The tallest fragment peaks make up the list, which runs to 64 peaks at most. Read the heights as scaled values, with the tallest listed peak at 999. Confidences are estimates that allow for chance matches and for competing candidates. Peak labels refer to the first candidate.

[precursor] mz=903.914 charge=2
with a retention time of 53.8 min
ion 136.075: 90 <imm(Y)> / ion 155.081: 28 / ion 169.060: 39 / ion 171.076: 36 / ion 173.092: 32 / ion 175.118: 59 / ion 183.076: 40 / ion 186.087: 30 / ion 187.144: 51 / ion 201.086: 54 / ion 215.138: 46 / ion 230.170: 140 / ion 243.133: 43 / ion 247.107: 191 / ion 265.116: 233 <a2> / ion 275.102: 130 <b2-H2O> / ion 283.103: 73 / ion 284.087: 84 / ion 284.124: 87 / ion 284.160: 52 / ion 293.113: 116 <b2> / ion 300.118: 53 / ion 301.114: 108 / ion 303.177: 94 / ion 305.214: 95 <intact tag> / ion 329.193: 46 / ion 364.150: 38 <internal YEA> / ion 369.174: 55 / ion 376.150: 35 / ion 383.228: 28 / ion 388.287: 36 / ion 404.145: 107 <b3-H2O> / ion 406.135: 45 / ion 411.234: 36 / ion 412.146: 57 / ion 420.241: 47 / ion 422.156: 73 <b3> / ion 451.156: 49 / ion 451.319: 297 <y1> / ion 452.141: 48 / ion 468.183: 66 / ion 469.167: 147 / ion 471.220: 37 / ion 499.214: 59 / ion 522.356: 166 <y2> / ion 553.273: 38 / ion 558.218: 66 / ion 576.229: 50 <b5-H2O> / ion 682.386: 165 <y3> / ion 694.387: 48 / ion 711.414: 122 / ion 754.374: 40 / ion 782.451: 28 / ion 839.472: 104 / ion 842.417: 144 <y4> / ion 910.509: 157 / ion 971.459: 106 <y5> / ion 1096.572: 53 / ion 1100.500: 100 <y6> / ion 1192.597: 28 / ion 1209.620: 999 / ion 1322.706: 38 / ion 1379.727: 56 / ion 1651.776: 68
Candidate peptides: {"EYEATLEEC[Carbamidomethyl]C[Carbamidomethyl]AK[TMTpro]": "confident"}
Mods: carbamidomethylation on C9, carbamidomethylation on C10 and a TMTpro tag on K12 | Monoisotopic mass: 1805.8136 Da | Share of listed intensity explained: 32% | Backbone bonds with an ion: 8 of 11 | Organism: Bos taurus | Residues the ladder does not order: E1-Y2, A4-L6

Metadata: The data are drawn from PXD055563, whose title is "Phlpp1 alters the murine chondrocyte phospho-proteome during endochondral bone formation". The sample material stems from Mus musculus. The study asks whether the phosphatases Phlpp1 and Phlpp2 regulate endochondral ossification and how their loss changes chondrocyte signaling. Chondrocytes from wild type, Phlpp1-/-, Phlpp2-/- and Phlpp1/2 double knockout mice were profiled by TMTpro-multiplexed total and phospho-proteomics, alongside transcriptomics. The sample: material: chondrocytes; extract: total protein (unenriched); fraction: 03. The digestion used trypsin. Note that the instrument was Orbitrap Fusion Lumos.